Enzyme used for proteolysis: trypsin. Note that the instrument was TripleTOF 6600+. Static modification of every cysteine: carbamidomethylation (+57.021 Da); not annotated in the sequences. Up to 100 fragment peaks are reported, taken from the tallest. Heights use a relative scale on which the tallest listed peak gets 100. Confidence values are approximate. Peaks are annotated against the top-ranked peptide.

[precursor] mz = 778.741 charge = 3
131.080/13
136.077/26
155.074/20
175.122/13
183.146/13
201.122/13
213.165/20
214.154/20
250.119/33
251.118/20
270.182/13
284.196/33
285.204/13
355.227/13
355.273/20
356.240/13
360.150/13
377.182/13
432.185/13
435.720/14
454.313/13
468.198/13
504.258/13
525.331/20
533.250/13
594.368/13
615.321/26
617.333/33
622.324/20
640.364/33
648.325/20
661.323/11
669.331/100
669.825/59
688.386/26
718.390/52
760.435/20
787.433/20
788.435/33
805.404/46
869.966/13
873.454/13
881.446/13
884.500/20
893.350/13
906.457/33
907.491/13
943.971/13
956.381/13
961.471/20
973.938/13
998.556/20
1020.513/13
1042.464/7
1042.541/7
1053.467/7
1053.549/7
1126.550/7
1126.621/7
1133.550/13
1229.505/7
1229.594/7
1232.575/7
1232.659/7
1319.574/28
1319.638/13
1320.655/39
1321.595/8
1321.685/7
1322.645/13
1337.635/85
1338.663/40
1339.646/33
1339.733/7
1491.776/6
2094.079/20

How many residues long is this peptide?
The peptide is 22 residues long.

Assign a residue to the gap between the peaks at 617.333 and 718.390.
That is a gap of 101.057, so it matches threonine (T) (residue mass 101.048).

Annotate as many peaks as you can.
669.331 is y12²⁺; 1337.635 is y12; 718.390 is y6; 805.404 is y7; 617.333 is y5; 284.196 is b3; 640.364 is b7; 906.457 is y8; 136.077 is imm(Y); 787.433 is b8; 525.331 is b6; 884.500 is b9; 1319.638 is y12-H2O; 175.122 is y1; 432.185 is PGYN internal; 1020.513 is y9

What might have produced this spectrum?
#1 VLAVAADFPIPGYNTSTTNNLR (prob. 0.99)

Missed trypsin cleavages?
No, none.

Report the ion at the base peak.
For m/z 669.331, the assignment is y12²⁺: the last 12 residues (PGYNTSTTNNLR), charge 2+.

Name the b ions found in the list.
b3, b6, b7, b8 and b9.